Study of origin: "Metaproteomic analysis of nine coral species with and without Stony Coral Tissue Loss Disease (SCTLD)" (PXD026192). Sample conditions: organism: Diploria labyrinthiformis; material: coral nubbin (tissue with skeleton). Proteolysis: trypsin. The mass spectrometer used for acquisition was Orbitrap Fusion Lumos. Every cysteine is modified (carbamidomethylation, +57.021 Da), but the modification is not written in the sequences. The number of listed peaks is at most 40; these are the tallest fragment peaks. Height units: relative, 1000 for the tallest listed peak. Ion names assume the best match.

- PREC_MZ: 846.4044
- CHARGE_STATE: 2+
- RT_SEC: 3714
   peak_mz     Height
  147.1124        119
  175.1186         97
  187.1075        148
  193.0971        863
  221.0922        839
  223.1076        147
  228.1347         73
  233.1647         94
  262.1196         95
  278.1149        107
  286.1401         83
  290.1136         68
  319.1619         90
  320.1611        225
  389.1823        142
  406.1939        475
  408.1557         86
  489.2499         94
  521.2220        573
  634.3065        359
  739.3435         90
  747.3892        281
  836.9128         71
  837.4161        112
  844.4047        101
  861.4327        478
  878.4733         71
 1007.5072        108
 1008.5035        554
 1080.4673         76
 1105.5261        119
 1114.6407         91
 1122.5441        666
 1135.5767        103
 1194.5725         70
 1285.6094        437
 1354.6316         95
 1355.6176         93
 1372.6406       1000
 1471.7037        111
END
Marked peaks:
* 147.1124 = y1 +K
* 319.1619 = y3 +GD
* 406.1939 = y4 +S
* 521.2220 = y5 +D
* 634.3065 = y6 +I
* 747.3892 = y7 +L
* 861.4327 = y8 +N
* 1008.5035 = y9 +F
* 1122.5441 = y10 +N
* 1285.6094 = y11 +Y
* 1372.6406 = y12 +S
* 1471.7037 = y13 +V
* 221.0922 = b2 +GY
* 320.1611 = b3 +V
* 844.4047 = y8-NH3
* 1105.5261 = y10-NH3
* 1354.6316 = y12-H2O
* 389.1823 = b4-H2O
* 1355.6176 = b12-H2O
* 193.0971 = a2
* 187.1075 = internal VS
* 228.1347 = internal NL
* 262.1196 = internal NF
* 278.1149 = internal YN
* 489.2499 = internal NFNL
Candidates, best first:
1. GYVSYNFNLIDSGDK 99%
Modified residues: none
Elemental formula: C76H110N18O26
Calculated monoisotopic mass: 1690.7839 Da
Precursor error: +6.1 ppm
Explained intensity: 86%
Backbone bonds with an ion: 12 of 14
Precursor neutral mass: 1690.794 Da